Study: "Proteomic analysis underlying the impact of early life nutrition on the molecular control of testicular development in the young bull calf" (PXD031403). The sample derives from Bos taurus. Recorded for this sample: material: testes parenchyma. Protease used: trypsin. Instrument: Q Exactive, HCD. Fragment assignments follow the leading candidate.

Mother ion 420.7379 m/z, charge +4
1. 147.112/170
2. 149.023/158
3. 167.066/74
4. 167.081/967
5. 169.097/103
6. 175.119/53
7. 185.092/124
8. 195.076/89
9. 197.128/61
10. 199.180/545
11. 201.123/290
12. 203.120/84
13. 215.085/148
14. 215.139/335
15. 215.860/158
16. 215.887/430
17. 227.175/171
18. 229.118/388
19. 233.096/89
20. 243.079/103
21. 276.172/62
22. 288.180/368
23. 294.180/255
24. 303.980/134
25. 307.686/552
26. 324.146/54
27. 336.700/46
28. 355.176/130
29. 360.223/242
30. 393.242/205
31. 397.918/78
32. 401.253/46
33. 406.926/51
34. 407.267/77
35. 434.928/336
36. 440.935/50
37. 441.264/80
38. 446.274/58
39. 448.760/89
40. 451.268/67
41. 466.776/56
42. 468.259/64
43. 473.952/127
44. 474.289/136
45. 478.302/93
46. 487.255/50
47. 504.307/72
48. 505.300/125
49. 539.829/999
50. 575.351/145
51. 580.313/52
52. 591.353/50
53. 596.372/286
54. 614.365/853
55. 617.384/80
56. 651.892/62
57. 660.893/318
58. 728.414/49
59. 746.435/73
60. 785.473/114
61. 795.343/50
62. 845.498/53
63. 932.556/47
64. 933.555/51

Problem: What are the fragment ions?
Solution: 147.112 y1, 233.096 a2, 243.079 b2-H2O, 276.172 y2-H2O, 288.180 y5^2, 294.180 y2, 360.223 y9^3, 397.918 y10^3, 407.267 y3, 440.935 y11^3, 473.952 y12^3, 474.289 y12^3 iso1, 478.302 y4, 504.307 int(PLRH), 539.829 y9^2, 575.351 y5, 596.372 y10^2, 651.892 y11-H2O^2, 660.893 y11^2

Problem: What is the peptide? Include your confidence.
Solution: EMVELPLRHPALFK (99%)

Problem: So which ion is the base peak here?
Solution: The peak at m/z 539.829 is assigned to y9^2, which represents the last 9 residues (PLRHPALFK), charge 2+.

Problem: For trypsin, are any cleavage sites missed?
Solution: 1 altogether: after R8.